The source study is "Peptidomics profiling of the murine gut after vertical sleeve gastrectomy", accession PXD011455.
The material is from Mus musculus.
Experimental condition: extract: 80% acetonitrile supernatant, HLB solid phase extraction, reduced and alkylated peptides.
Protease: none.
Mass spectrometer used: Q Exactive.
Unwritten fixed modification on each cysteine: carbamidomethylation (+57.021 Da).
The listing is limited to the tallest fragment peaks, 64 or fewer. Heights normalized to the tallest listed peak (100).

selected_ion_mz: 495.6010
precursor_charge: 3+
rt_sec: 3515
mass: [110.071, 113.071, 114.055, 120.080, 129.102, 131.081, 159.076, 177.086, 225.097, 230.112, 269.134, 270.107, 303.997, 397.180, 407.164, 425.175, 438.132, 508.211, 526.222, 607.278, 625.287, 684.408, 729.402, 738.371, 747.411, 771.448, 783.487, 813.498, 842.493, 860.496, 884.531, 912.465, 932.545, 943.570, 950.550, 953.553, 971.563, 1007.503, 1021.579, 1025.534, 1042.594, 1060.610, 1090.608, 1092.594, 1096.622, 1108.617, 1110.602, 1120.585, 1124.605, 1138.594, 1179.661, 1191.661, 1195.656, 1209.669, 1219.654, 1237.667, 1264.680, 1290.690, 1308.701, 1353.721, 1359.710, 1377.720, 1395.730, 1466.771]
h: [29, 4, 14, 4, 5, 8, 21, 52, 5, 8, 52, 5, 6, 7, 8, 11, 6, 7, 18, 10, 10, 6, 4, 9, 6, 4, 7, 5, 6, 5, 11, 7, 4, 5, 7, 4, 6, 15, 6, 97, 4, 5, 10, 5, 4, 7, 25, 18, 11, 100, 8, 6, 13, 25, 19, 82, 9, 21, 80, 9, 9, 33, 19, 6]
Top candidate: [+42.0106]-ASSHTVLMRLVASA (almost certain)
Molecular formula: C63H109N19O20S
Cleavages seen: 9 of 13
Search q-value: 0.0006
From protein: 3'(2'),5'-bisphosphate nucleotidase 1 (Bpnt1, Q9Z0S1)
Protein positions: 2-15
Order taken from the database: S2-H4, M8-L10
Annotation: 110.071 imm(H) | 114.055 b1 | 159.076 y2-H2O | 177.086 y2 | 225.097 SH internal | 230.112 y3-H2O | 270.107 b3-H2O | 397.180 a4 | 407.164 b4-H2O | 425.175 b4 | 508.211 b5-H2O | 526.222 b5 | 607.278 b6-H2O | 625.287 b6 | 729.402 y7-H2O | 738.371 b7 | 747.411 y7 | 842.493 y8-H2O | 860.496 y8 | 1007.503 b9-H2O | 1042.594 y10-H2O | 1060.610 y10 | 1110.602 a10 | 1120.585 b10-H2O | 1138.594 b10 | 1179.661 y11-H2O | 1209.669 a11 | 1219.654 b11-H2O | 1237.667 b11 | 1290.690 b12-H2O | 1308.701 b12 | 1353.721 y13-H2O | 1377.720 b13-H2O | 1395.730 b13